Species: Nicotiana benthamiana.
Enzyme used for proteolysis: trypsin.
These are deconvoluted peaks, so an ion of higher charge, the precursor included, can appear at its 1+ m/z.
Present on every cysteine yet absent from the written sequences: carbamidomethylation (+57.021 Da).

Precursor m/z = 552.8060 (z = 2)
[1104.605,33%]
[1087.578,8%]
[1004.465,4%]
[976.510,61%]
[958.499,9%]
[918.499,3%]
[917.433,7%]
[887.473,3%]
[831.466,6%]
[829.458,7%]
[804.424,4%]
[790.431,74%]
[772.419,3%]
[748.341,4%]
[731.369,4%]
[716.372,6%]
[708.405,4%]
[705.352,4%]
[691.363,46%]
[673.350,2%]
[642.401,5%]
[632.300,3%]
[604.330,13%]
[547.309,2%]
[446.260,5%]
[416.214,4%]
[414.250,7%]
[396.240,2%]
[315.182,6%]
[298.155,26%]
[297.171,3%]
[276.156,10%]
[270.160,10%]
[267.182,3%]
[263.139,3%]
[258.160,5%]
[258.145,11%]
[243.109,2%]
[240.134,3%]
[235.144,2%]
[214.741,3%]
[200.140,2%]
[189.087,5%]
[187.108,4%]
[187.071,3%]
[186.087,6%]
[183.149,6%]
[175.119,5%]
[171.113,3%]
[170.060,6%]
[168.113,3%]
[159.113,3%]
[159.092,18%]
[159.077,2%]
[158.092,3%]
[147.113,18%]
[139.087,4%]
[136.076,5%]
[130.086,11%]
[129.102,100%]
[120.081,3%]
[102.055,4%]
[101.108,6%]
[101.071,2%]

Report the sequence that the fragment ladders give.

The 2+ precursor ion, m/z 552.8060, has neutral mass 1103.597 Da.

With water plus a proton (19.018) as the starting point, the y ladder from the C-terminus reads:
y1 147.113: +128.095 = K
y2 276.156: +129.043 = E
y4 446.260: +170.104 = possibly A + V, or G + L/I
y5 547.309: +101.049 = T
y6 604.330: +57.021 = G
y7 691.363: +87.033 = S
y8 790.431: +99.068 = V
y9 976.510: +186.079 = W
MH+ - last y ion: 128.09 = K

b ladder, starting at 1.007 for a proton, read from the N-terminus:
b2 315.182: +314.175 = possibly K + W
b3 414.250: +99.068 = V
b ion 716.372: +302.122 = a stretch that the mass alone does not identify
b ion 829.458: +113.086 = L/I
b ion 958.499: +129.041 = E
Step from the final b ion to the whole peptide (MH+ - H2O): 128.10 = K

From b 716.372, y 446.260 and the neutral mass: 57.02 = G

The matched peptide reads KWVSGTGIEK and has a calculated mass of 1103.598 Da. Note that the steps do not separate L from I.

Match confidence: 99%
Labelled peaks: y1 +K = 147.113 | y2 +E = 276.156 | y4 +GI = 446.260 | y5 +T = 547.309 | y6 +G = 604.330 | y7 +S = 691.363 | y8 +V = 790.431 | y9 +W = 976.510 | b2 +KW = 315.182 | b3 +V = 414.250 | b7 = 716.372 | b8 +I = 829.458 | b9 +E = 958.499 | y1-H2O = 129.102 | y1-NH3 = 130.086 | y2-H2O = 258.145 | y7-H2O = 673.350 | y8-H2O = 772.419 | b2-H2O = 297.171 | b2-NH3 = 298.155 | b3-H2O = 396.240 | a1 = 101.108 | precursor = 1104.605 | int GT = 159.077 | int VS-CO = 159.113 | int GI = 171.113 | int VS = 187.108 | E immonium = 102.055 | W immonium = 159.092